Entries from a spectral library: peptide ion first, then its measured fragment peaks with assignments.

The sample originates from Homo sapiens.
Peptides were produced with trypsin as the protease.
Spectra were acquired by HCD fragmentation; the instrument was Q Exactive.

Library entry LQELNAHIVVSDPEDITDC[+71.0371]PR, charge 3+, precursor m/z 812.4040
110.071 26 imm. H
120.081 52
129.065 7
129.102 48
130.086 8
131.117 24
136.076 100
143.118 9
147.058 8
147.112 20
157.133 7
159.091 8
169.096 10
169.134 17
173.127 8
175.118 22 y1
183.113 9
183.148 9
193.097 8
197.128 24
199.108 17
200.139 30
201.123 18
212.103 7
213.086 11
215.139 9
225.123 20 b2-NH3
227.102 25
228.134 16
230.113 51
235.144 47
242.149 50 b2
263.138 22
272.171 8 y2
274.121 7
288.200 7
334.176 10
342.129 42 internal-DPE
446.214 41 y3
460.255 8 b8++
539.332 8
558.754 29 y9++
561.240 7 y4
565.274 8
567.362 24
662.296 53 y5
677.863 20
711.417 23
714.437 8
775.381 28 y6
777.422 7
778.421 7 a7
806.411 20 b7
858.480 27
890.400 38 y7
919.493 9 b8
959.532 25
1018.569 8 b9
1019.442 17 y8
1020.462 10
1078.548 10
1116.493 48 y9
1318.551 9 y11
1319.695 21 b12
Match probability: 0.90

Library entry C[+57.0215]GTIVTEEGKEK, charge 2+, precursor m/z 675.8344
110.072 18
117.102 15
127.049 7
129.102 29 y1-H2O
130.085 8 y1-NH3
133.043 18 a1
136.076 23
141.101 7
143.118 10
147.113 13 y1
169.132 5
175.119 21
181.095 7
186.123 11
187.143 9
190.063 8 a2
197.126 6
215.137 6
218.059 23 b2
221.103 14
227.112 5
231.095 6
258.145 10 y2-H2O
260.104 9
276.153 8 y2
292.128 7
301.095 31 b3-H2O
302.074 4
307.141 8
319.106 55 b3
327.177 34
386.185 12
387.169 6
404.194 7 a4
414.178 13 b4-H2O
425.154 20
432.191 9 b4
461.273 12 y4
511.269 8
558.295 6 y10-H2O++
583.176 6
590.314 11 y5
617.811 5
626.317 8
626.822 100
635.833 18
636.324 8
657.314 7
658.310 9
666.811 8
719.354 11 y6
801.377 5
820.403 49 y7
835.462 6
919.470 47 y8
923.355 12
925.351 6
926.468 45
929.431 6
947.419 5 b9
1032.556 20 y9
1033.543 7
1058.467 8
1133.604 10 y10
Match probability: 0.99